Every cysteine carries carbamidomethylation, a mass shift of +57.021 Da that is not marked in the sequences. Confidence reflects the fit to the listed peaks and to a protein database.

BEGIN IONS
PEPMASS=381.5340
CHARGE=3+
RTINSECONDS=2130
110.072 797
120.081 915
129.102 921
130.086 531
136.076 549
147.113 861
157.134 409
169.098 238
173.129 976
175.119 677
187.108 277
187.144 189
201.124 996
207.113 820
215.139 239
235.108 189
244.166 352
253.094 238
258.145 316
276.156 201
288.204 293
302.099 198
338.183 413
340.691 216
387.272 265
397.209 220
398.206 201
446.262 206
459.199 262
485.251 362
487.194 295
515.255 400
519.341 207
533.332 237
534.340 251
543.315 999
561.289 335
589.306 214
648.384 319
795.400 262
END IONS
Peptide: LSFDHPAVEK 99%
PTMs: none
Formula: C52H79N13O16
Mass error: +3.0 ppm
Intensity explained: 64%
Backbone bonds with an ion: 8 of 9
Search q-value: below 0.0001
Neutral mass: 1141.580 Da
Order taken from the database: A7-V8
Marked peaks: {"147.113": "y1", "276.156": "y2", "446.262": "y4", "543.315": "y5", "340.691": "y6(2+)", "795.400": "y7", "398.206": "y7(2+)", "515.255": "y9(2+)", "201.124": "b2", "129.102": "y1-H2O", "130.086": "y1-NH3", "258.145": "y2-H2O", "173.129": "a2", "169.098": "int. PA", "207.113": "int. SF-CO", "235.108": "int. SF", "253.094": "int. DH", "397.209": "int. PAVE", "487.194": "int. SFDH", "110.072": "imm. H", "120.081": "imm. F"}

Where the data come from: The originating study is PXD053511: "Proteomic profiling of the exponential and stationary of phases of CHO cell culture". organism=Cricetulus griseus. The sample: strain: CHO-K1GS (non-antibody producing); material: cell pellet; medium: CD FortiCHO with 4 mM L-glutamine; treatment: cycloheximide before harvest; dose: 100 µg/ml for 5 min; time: 96 h (exponential phase). Protease: trypsin. Mass spectrometer Orbitrap Eclipse, fragmentation HCD.